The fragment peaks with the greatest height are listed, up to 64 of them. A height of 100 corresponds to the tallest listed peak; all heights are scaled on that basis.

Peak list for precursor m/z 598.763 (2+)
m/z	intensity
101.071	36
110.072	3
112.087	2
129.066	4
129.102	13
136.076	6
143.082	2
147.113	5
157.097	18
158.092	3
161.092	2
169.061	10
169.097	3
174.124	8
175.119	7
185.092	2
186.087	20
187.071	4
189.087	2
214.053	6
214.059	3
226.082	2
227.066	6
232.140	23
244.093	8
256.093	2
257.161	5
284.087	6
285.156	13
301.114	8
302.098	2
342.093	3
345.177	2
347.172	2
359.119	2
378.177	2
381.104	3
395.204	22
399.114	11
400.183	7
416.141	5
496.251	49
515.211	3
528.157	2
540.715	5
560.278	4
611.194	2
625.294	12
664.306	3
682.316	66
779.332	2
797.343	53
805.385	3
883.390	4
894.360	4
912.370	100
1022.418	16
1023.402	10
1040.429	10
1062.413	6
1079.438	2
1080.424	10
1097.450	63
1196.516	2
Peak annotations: 175.119: y1 +R | 232.140: y2 +G | 395.204: y3 +Y | 496.251: y4 +T | 625.294: y5 +E | 682.316: y6 +G | 797.343: y7 +D | 912.370: y8 +D | 1040.429: y9 +Q | 1097.450: y10 +G | 157.097: b2 +VG | 285.156: b3 +Q | 400.183: b4 +D | 515.211: b5 +D | 158.092: y1-NH3 | 378.177: y3-NH3 | 664.306: y6-H2O | 779.332: y7-H2O | 894.360: y8-H2O | 1023.402: y9-NH3 | 1079.438: y10-H2O | 1080.424: y10-NH3 | 540.715: y10-NH3^2+ | 129.102: a2 | 257.161: a3 | 1196.516: p | 169.061: internal GE-H2O | 186.087: internal GQ | 187.071: internal GE | 244.093: internal QD | 284.087: internal DGE-H2O | 301.114: internal GQD | 302.098: internal DGE | 359.119: internal QDD | 416.141: internal GQDD | 101.071: imm Q | 112.087: imm R-NH3 | 136.076: imm Y
Matches: {"VGQDDGETYGR": 0.99}
Formula: C48H73N15O21 | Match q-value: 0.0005 | Stretches of unproven order: none

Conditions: Species of origin: Nicotiana benthamiana. Recorded for this sample: material: leaf; extract: streptavidin-enriched biotinylated proteins; treatment: biotin labelling; method: Q Exactive HF, top7; pooled peak list. Enzymatic digestion was performed using trypsin. Where isotope peaks gave a fragment's charge, it was converted to its singly charged m/z.